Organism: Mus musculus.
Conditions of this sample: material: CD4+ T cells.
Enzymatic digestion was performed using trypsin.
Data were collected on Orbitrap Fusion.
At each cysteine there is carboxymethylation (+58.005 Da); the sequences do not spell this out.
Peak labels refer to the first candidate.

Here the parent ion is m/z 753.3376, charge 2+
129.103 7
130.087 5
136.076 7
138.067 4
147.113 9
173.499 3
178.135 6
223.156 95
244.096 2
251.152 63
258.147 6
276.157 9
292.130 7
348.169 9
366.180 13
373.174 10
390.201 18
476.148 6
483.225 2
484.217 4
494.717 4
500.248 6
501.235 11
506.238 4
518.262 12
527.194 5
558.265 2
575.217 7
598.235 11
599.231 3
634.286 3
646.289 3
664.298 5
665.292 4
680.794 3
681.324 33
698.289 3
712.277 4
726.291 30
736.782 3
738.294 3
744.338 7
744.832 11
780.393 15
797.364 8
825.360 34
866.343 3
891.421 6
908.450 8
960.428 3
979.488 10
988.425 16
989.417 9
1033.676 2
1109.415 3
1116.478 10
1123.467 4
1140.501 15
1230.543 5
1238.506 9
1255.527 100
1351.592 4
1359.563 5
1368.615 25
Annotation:
  147.113 y1 +K
  276.157 y2 +E
  390.201 y3 +N
  518.262 y4 +Q
  681.324 y5 +Y
  780.393 y6 +V
  908.450 y7 +Q
  979.488 y8 +A
  1140.501 y9 +C
  1255.527 y10 +D
  1368.615 y11 +I
  251.152 b2 +HI
  366.180 b3 +D
  527.194 b4 +C
  598.235 b5 +A
  726.291 b6 +Q
  825.360 b7 +V
  988.425 b8 +Y
  494.717 b8 2+
  1116.478 b9 +Q
  1359.563 b11 +NE
  129.103 y1-H2O
  130.087 y1-NH3
  258.147 y2-H2O
  373.174 y3-NH3
  500.248 y4-H2O
  501.235 y4-NH3
  664.298 y5-NH3
  891.421 y7-NH3
  1238.506 y10-NH3
  1351.592 y11-NH3
  348.169 b3-H2O
  223.156 a2
  797.364 a7
  960.428 a8
  744.338 parent-H2O 2+
  744.832 parent-NH3 2+
  244.096 internal NE
  292.130 internal YQ
  476.148 internal DCAQ
  136.076 immonium Y
Best match: HIDCAQVYQNEK, probability 0.99
Calculated monoisotopic mass: 1504.6616 Da; Error: -0.7 ppm; Intensity explained: 88%; Bond coverage: 11 of 11; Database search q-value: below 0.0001; Taxon: Mus musculus